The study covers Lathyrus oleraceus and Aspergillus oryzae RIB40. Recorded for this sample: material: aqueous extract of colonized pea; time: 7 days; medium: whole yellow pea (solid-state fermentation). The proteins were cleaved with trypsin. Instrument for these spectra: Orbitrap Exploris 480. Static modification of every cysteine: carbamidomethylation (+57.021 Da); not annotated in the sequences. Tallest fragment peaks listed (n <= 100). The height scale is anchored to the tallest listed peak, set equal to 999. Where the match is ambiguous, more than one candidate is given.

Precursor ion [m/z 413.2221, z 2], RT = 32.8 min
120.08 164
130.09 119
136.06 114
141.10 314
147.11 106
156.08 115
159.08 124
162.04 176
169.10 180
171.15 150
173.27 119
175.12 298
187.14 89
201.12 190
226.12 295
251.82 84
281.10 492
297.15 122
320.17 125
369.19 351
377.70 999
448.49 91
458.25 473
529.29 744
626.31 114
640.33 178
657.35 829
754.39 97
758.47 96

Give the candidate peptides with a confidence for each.
APQAPWR
Match confidence: 99%
Not ruled out: none close

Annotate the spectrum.
a2 = 141.10 | b2 = 169.10 | y1 = 175.12 | internal-PQ = 226.12 | b3 = 297.15 | y6-NH3++ = 369.19 | y6++ = 377.70 | y3 = 458.25 | y4 = 529.29 | y5 = 657.35 | y6 = 754.39

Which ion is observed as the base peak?
The identity of the m/z 377.70 peak is y6++: the last 6 residues (PQAPWR), charge 2+.

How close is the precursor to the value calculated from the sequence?
The computed m/z is 413.2219; the error is therefore +0.4 ppm.

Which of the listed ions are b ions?
b2 and b3.